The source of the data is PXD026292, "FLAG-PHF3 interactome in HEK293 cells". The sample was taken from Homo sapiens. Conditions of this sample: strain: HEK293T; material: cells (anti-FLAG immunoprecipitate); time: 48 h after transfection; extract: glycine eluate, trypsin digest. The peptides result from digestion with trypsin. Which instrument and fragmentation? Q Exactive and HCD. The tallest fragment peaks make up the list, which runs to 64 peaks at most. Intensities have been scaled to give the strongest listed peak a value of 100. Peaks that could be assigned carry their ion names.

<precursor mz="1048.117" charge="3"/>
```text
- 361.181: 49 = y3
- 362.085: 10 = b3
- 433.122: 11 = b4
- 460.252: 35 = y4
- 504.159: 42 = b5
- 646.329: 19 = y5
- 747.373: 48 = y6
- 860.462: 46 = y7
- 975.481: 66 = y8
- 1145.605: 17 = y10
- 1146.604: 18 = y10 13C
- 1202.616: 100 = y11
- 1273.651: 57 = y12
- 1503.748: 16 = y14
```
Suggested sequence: DPC[Methylthio]AAPNEGFC[Methylthio]SAGVQTEAGVADLTWVGER [probable, 90%]
Modified residues: methylthio (MMTS) blocking on C3 and methylthio (MMTS) blocking on C11; Formula: C131H200N36O46S4; Calculated mass: 3141.3300 Da; Precursor neutral mass: 3141.329 Da; Stretches of unproven order: D1-C3, P6-Q16, T17-E18, V21-A22, G28-R30